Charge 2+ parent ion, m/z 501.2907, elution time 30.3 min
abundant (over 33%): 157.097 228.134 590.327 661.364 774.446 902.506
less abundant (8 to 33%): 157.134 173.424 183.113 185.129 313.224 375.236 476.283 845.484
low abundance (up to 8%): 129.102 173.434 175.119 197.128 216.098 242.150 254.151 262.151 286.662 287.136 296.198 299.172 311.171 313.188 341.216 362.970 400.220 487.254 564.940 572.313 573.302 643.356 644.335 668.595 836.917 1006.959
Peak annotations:
  175.119 y1 +R
  262.151 y2 +S
  375.236 y3 +L
  476.283 y4 +T
  590.327 y5 +N
  661.364 y6 +A
  774.446 y7 +L
  845.484 y8 +A
  902.506 y9 +G
  157.097 b2 +VG
  228.134 b3 +A
  341.216 b4 +L
  572.313 y5-H2O
  573.302 y5-NH3
  286.662 y5-H2O++
  643.356 y6-H2O
  644.335 y6-NH3
  129.102 a2
  313.224 a4
  157.134 int AL-CO
  185.129 int AL
  216.098 int NT
  242.150 int GAL
  287.136 int ANT
  299.172 int LAN
  313.188 int GALA
  400.220 int LANT
Leading candidate: VGALANTLSR (prob. 99%)
PTMs: none | Chemical formula: C42H76N14O14 | Theoretical neutral mass: 1000.5665 Da | Bond coverage: 9 of 9 | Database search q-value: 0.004 | Taxon: Bos taurus | Neutral mass: 1000.567 Da

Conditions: Proteins were cut into peptides with trypsin. For these measurements the instrument was Orbitrap Fusion and fragmentation was done by HCD.